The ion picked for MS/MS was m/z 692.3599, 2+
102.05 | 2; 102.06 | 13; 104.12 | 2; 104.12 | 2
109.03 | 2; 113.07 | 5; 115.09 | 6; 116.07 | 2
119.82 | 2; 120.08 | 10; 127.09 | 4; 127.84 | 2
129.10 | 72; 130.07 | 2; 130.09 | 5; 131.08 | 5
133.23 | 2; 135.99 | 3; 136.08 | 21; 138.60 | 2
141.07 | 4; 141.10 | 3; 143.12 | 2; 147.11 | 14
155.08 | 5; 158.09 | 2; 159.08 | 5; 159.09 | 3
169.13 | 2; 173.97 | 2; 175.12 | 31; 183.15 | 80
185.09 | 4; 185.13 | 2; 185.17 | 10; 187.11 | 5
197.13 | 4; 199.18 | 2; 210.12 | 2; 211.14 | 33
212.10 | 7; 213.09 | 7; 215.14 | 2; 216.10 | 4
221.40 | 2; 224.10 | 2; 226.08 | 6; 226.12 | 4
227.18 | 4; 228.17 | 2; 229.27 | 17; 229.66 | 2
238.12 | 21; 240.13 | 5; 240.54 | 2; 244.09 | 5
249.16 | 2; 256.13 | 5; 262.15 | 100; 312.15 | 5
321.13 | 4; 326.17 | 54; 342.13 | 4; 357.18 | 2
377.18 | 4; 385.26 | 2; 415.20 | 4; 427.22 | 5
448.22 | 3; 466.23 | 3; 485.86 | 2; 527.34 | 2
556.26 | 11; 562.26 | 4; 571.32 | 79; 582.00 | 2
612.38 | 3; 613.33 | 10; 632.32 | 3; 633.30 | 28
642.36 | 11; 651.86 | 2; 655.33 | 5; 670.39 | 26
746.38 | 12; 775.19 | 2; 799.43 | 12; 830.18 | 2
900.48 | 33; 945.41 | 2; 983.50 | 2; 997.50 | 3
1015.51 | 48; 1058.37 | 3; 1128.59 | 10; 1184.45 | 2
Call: GTPLDTEVPLE[+57.0215]R (confidence 0.70); or anything else (confidence 0.30)
Measured neutral mass: 1382.705 Da
Interpreted peaks: 175.12 [y1]; 571.32 [y4]; 670.39 [y5]; 799.43 [y6]; 900.48 [y7]; 1015.51 [y8]; 1128.59 [y9]; 613.33 [y10²⁺]; 159.08 [b2]; 256.13 [b3]; 158.09 [y1-NH3]; 997.50 [y8-H2O]; 141.07 [b2-H2O]; 238.12 [b3-H2O]; 466.23 [b5-H2O]; 131.08 [a2]; 326.17 [internal PLD]; 427.22 [internal TPLD]; 556.26 [internal PLDTE]; 655.33 [internal PLDTEV]; 102.06 [Imm-E]

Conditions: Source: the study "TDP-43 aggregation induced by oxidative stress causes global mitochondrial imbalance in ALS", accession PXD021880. Sample: Mus musculus. Protease for the digest: trypsin. Spectra from Q Exactive HF. Fragment m/z values are singly charged equivalents where a charge could be assigned, and as recorded otherwise.